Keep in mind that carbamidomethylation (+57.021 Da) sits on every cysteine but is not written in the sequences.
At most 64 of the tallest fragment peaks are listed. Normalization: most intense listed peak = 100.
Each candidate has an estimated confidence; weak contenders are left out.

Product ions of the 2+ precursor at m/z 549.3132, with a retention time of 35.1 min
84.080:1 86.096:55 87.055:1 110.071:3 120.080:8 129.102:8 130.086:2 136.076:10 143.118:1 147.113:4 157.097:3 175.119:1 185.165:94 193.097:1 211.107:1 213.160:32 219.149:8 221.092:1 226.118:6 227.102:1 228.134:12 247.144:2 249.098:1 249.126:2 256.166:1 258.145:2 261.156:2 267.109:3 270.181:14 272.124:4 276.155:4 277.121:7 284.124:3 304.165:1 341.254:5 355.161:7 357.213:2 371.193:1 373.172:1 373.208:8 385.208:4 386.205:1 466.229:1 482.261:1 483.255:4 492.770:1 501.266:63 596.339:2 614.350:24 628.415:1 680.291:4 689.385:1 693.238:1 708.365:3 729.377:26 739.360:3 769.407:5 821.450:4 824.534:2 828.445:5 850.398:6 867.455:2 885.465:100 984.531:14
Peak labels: {"84.080": "imm K-NH3", "86.096": "imm L/I", "129.102": "y1-H2O", "130.086": "y1-NH3", "147.113": "y1", "157.097": "internal-VG", "185.165": "a2", "213.160": "b2", "226.118": "internal-PQ", "256.166": "internal-VGV", "258.145": "y2-H2O", "270.181": "b3", "272.124": "internal-GVD", "276.155": "y2", "355.161": "internal-PQE", "371.193": "internal-VGVD", "385.208": "internal-GVDL", "386.205": "y3-H2O", "483.255": "y4-H2O", "492.770": "y9++", "501.266": "y4", "596.339": "y5-H2O", "614.350": "y5", "729.377": "y6", "828.445": "y7", "867.455": "y8-H2O", "885.465": "y8", "984.531": "y9"}
Putative peptide: IVGVDLPQEK
Posterior probability: 0.99
Elemental formula: C49H84N12O16; Theoretical neutral mass: 1096.6128 Da; Error: -0.9 ppm; Intensity explained: 80%; Cleavages seen: 8 of 9; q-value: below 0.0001; Protein: Small ribosomal subunit protein uS13 (rpsM, A0A2M8TIW9); Order not shown by the fragments: P7-Q8

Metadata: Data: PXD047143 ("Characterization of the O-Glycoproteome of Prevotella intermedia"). The sample originates from Prevotella intermedia ATCC 25611 = DSM 20706. Conditions of this sample: strain: ATCC 25611. The proteins underwent trypsin digestion. Which instrument? Orbitrap Fusion Lumos.